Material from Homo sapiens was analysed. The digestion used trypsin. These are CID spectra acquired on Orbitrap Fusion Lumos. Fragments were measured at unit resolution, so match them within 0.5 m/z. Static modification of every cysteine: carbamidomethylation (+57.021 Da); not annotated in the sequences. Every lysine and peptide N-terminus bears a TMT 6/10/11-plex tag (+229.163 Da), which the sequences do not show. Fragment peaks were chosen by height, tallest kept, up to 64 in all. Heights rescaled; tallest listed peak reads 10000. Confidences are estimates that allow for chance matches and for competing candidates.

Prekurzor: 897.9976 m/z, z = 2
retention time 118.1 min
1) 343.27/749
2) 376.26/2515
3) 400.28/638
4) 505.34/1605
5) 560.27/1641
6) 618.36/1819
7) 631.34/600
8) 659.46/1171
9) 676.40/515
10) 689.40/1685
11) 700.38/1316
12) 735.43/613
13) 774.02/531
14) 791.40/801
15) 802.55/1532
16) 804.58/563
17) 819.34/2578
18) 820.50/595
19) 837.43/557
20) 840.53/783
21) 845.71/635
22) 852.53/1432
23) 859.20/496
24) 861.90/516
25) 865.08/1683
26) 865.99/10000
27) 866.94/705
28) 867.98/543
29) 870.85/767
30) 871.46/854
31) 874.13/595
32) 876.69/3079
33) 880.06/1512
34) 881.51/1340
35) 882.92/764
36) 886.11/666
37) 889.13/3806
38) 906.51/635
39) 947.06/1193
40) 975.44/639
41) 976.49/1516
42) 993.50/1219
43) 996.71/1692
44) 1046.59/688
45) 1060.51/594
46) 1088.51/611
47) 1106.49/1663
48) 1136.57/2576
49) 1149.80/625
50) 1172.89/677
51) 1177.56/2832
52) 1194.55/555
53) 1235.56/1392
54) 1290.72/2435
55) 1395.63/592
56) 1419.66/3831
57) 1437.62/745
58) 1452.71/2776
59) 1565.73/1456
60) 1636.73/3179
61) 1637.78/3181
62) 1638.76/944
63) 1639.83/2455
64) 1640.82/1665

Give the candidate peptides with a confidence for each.
LGCVCSSLALEK [99%]

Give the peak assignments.
- 343.27: b1
- 376.26: y1
- 400.28: b2
- 505.34: y2
- 560.27: b3
- 618.36: y3
- 631.34: a4
- 659.46: b4
- 689.40: y4
- 791.40: a5
- 802.55: y5
- 819.34: b5
- 820.50: b5 13C
- 871.46: y6-H2O
- 889.13: parent-H2O^2+
- 906.51: b6
- 975.44: b7-H2O
- 976.49: y7
- 993.50: b7
- 1088.51: b8-H2O
- 1106.49: b8
- 1136.57: y8
- 1177.56: b9
- 1235.56: y9
- 1290.72: b10
- 1395.63: y10
- 1419.66: b11
- 1452.71: y11

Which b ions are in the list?
b1, b2, b3, b4, b5, b6, b7, b8, b9, b10 and b11.

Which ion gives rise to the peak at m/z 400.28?
Ion b2 is the peak at m/z 400.28: the first 2 residues (LG), charge 1+.